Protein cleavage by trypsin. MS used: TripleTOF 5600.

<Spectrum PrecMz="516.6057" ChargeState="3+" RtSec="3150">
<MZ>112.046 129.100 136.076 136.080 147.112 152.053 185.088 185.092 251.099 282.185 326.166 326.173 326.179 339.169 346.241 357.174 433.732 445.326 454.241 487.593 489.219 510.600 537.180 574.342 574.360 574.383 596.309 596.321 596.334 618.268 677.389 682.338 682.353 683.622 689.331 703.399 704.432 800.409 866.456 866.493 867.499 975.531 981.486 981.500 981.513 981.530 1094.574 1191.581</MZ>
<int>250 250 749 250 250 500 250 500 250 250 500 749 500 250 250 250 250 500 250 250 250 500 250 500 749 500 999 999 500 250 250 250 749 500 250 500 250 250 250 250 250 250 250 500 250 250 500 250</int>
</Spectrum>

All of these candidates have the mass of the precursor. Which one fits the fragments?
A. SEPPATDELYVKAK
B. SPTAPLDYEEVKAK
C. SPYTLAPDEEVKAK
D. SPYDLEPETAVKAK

B, namely SPTAPLDYEEVKAK. b and y ion matches: 2 for A, 13 for B, 6 for C and 4 for D.

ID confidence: confident, 99%
What each peak is:
- 129.100: y1-H2O
- 136.076: imm. Y
- 147.112: y1
- 185.092: b2
- 339.169: b4-H2O
- 346.241: y3
- 357.174: b4
- 433.732: y7²⁺
- 487.593: y13³⁺
- 510.600: precursor-H2O³⁺
- 537.180: int. DYEE
- 574.360: y5
- 596.321: y10²⁺
- 682.338: b7
- 682.353: y12²⁺
- 703.399: y6
- 866.456: y7
- 981.486: y8
- 1094.574: y9